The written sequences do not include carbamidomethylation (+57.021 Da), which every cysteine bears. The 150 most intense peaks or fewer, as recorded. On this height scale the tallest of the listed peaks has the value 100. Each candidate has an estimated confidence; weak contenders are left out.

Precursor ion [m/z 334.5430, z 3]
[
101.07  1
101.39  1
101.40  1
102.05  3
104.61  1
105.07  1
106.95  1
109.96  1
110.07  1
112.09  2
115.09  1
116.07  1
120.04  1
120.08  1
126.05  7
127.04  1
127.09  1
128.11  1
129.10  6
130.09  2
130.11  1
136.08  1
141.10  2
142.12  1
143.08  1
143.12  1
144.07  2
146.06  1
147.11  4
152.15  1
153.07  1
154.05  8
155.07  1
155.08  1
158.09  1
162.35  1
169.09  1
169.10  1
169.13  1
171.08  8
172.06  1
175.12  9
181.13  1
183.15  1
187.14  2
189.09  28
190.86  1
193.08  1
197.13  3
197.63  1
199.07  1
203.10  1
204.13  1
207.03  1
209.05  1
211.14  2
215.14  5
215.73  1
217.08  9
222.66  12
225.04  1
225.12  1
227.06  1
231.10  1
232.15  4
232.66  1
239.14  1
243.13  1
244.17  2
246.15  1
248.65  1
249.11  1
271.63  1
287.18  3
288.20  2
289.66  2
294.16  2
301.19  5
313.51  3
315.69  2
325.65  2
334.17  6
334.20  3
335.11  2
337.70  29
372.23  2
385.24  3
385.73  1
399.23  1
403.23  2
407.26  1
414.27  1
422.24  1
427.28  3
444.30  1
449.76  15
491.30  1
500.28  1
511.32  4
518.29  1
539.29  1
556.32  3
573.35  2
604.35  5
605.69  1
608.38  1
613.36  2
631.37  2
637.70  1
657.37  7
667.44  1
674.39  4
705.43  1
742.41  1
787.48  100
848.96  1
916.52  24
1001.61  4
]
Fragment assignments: y1 = 147.11, y2 = 244.17, y3 = 301.19, y4 = 414.27, y5 = 511.32, y6 = 608.38, y7 = 705.43, b2 = 169.10, b4^2 = 197.63, b5 = 491.30, b5^2 = 246.15, y1-H2O = 129.10, y1-NH3 = 130.09, a2 = 141.10, precursor = 1001.61, y1-H2O M+1 = 130.11
Peptide call: (+26.02)-AAKPPPIGPK [very low, 30%]; another sequence or form [moderate, 70%]

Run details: Organism(s): Nicotiana benthamiana. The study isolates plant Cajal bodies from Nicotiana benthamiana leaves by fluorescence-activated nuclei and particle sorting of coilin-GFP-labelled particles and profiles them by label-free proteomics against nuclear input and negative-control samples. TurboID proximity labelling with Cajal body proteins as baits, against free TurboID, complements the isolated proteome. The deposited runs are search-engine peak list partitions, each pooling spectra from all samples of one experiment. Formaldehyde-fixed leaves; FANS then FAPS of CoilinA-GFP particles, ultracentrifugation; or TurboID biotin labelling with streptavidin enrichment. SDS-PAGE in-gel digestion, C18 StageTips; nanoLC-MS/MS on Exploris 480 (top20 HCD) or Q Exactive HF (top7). The proteins were cleaved with trypsin. Fragments with a clear isotope pattern were recalculated as singly charged ions.